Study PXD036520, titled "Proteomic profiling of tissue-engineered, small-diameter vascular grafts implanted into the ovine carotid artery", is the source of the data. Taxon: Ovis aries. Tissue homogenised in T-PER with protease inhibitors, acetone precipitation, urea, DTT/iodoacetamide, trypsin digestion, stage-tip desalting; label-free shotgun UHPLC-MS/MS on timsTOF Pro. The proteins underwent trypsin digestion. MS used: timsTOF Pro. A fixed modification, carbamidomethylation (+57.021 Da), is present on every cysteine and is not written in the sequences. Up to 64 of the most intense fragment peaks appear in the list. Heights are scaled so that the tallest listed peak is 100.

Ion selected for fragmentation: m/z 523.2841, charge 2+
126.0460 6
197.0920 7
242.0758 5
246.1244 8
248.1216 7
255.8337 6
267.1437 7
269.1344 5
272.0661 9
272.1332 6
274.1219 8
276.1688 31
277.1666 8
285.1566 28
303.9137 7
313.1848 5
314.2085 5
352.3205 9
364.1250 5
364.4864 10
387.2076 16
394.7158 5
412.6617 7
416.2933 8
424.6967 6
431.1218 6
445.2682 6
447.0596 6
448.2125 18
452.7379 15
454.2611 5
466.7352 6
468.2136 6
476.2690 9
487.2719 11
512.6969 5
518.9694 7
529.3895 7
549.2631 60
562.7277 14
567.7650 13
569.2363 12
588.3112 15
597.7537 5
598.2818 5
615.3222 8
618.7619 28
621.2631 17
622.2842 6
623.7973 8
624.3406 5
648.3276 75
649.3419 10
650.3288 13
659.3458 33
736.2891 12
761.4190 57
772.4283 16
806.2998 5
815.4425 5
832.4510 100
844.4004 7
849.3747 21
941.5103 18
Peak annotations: 197.0920 = b2-NH3+, 267.1437 = b3-H2O+, 276.1688 = y2+, 285.1566 = b3+, 314.2085 = LVT internal, 448.2125 = y4+, 549.2631 = y5+, 648.3276 = y6+, 761.4190 = y7+, 832.4510 = y8+
First choice: NVALVTGDTR (99%)
Modifications: none | Elemental formula: C43H76N14O16 | Bonds covered: 6 of 9 | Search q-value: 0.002 | Neutral mass: 1044.554 Da | Order not fixed by the main ion series: N1-V2, G7-D8, T9-R10